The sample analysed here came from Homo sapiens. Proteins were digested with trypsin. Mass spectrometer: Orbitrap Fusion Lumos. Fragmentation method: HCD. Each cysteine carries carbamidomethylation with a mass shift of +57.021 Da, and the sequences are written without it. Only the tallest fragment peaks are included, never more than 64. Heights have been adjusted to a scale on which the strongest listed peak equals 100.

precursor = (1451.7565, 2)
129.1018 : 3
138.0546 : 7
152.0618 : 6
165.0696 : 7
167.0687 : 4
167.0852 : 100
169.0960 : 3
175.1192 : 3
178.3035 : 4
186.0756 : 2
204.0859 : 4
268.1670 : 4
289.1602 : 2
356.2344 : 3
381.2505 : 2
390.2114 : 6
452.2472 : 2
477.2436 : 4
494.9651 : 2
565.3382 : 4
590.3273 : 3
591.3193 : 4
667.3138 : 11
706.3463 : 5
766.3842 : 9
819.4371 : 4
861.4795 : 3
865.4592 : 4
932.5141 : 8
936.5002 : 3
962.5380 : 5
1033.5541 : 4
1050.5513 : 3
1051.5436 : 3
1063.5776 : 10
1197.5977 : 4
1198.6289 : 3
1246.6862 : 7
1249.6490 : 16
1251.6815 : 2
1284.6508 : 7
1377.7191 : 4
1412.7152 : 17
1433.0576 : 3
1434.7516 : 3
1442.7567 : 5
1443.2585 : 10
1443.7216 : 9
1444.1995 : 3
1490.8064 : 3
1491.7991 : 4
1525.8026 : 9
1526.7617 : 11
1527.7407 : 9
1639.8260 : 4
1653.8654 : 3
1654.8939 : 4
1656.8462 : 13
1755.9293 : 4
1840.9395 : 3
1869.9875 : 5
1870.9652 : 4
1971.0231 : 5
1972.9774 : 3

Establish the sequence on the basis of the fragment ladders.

Precursor neutral mass is 2901.498 Da (m/z 1451.7565, charge state 2+).

From the C-terminus, the y series, with water plus one proton (19.018) as its origin:
y1 175.1192: +156.1014 = R
y3 390.2114: +215.0922 = a mass that would fit N + T, or Q + S
y4 477.2436: +87.0322 = S
y5 590.3273: +113.0837 = L/I
y? 861.4795: +271.1522 = residues left unassigned
y? 962.5380: +101.0585 = T
y? 1063.5776: +101.0396 = T
y? 1249.6490: +186.0714 = W
y? 1412.7152: +163.0662 = Y
y? 1525.8026: +113.0874 = L/I
y? 1656.8462: +131.0436 = M
y? 1755.9293: +99.0831 = V
y? 1869.9875: +114.0582 = N
y? 1971.0231: +101.0356 = T
Delta mass, final y ion to intact peptide (MH+): 931.48 = residues left unassigned

The b-ion series, read from the N-terminus, with a start of 1.007 (one proton):
b? 591.3193: +590.3120 = residues left unassigned
b? 706.3463: +115.0270 = D
b? 819.4371: +113.0908 = L/I
b? 932.5141: +113.0770 = L/I
b? 1033.5541: +101.0400 = T
b? 1377.7191: +344.1650 = residues left unassigned
b? 1490.8064: +113.0873 = L/I
b? 1653.8654: +163.0590 = Y

What the steps support is <gap 590.3120>DLLTNVMLYWTT<gap 271.1522>LS<gap 215.0922>R; they leave the rest open. L = Leu or Ile.

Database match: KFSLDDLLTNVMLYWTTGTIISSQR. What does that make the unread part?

590.3120 = KFSLD (calculated 590.306)
271.1522 = GTI (calculated 271.153)
215.0922 = SQ (calculated 215.091)
Whole peptide: calculated 2901.495 Da, measured 2901.498.

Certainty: confident, 99%
Peak identities: 1412.7152 [y12], 1249.6490 [y11], 1656.8462 [y14], 1443.2585 [parent-NH3++], 1063.5776 [y10], 1525.8026 [y13], 932.5141 [b8], 1246.6862 [b11], 390.2114 [y3], 962.5380 [y9], 1971.0231 [y17], 706.3463 [b6], 1442.7567 [parent-H2O++], 1869.9875 [y16], 477.2436 [y4], 591.3193 [b5], 1491.7991 [b13 isotope], 1755.9293 [y15], 819.4371 [b7], 1033.5541 [b9], 1639.8260 [y14-NH3], 1377.7191 [b12], 175.1192 [y1], 861.4795 [y8], 590.3273 [y5], 1490.8064 [b13], 1653.8654 [b14]